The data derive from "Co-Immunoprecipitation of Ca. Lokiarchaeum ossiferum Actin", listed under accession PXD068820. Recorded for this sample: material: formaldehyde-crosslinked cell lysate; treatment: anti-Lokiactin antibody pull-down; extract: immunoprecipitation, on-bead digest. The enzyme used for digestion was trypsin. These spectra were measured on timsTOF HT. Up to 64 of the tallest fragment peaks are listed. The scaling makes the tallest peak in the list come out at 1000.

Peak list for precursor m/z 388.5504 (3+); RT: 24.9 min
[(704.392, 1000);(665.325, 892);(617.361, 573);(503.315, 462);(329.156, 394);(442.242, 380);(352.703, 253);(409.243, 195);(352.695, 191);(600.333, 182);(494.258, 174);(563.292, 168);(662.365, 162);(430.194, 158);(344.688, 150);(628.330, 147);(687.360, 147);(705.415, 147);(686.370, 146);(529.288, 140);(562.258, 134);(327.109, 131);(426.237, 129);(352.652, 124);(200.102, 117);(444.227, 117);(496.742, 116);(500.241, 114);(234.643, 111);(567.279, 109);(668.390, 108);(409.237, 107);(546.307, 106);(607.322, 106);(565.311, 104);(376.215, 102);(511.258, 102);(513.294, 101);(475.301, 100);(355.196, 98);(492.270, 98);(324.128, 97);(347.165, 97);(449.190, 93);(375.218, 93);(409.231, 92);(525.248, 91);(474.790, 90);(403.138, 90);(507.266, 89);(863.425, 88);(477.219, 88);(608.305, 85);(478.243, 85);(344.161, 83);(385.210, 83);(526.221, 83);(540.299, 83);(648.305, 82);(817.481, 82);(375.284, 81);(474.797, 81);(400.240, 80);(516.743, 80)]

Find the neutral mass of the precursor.
1162.629 Da. Working: subtract the proton mass 1.00728 from the m/z, then multiply by 3.

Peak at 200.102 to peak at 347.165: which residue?
The residue mass of phenylalanine (F) is 147.068, which matches the gap of 147.063.

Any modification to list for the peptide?
No.

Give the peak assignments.
y4 503.315
y5 +N 617.361
y6 +S 704.392
y6^2 352.703
y7 +L 817.481
y7^2 409.243
b2 +QA 200.102
b3 +F 347.165
y5-17 600.333
y6-18 686.370
y6-17 687.360
y7-18^2 400.240
b3-18 329.156
b4-18 442.242
internal SNEV 430.194

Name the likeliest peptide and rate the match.
#1 QAFLSNEVKK, 99%

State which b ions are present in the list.
b2 and b3.

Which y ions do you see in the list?
y4, y5, y6 and y7.